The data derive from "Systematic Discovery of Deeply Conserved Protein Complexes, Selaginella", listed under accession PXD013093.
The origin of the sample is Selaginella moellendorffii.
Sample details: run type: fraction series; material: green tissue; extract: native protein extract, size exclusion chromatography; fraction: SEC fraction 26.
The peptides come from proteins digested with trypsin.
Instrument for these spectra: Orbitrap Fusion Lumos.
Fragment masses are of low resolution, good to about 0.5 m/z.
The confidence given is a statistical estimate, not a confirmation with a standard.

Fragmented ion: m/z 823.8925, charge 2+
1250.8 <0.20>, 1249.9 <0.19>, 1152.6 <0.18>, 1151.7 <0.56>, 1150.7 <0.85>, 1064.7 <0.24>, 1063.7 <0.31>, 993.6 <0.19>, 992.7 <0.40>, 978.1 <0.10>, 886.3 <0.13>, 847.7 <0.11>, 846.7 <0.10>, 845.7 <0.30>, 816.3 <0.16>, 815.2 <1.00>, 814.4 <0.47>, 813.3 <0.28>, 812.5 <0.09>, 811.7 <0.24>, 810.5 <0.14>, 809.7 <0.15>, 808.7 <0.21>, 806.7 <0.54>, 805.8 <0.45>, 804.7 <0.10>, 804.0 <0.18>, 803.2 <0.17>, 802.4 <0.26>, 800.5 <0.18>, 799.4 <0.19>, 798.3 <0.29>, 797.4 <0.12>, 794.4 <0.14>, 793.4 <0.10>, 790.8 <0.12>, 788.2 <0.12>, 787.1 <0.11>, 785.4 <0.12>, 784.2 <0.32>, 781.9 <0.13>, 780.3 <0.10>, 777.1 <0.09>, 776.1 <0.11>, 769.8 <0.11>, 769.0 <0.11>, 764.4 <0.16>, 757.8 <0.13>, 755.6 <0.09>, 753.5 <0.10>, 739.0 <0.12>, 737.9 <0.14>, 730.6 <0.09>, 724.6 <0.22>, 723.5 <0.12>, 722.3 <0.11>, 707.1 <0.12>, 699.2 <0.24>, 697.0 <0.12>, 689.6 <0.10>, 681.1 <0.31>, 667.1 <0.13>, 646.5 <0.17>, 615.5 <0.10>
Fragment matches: 615.5 (y5), 730.6 (y6 +D), 845.7 (y7 +D), 992.7 (y8 +F), 1063.7 (y9 +A), 1150.7 (y10 +S), 1249.9 (y11 +V), 815.2 (parent-H2O++), 846.7 (y7 isotope), 993.6 (y8 isotope), 1064.7 (y9 isotope), 1151.7 (y10 isotope)
Peptide: LGVQVSAFDDDTHSR (0.99)
Modifications: none
Formula: C69H107N21O26
Monoisotopic mass: 1645.7696 Da
Mass error: +0.5 ppm
Intensity explained: 33%
Precursor neutral mass: 1645.770 Da
Residues whose order the peaks leave open: L1-Q4, D11-R15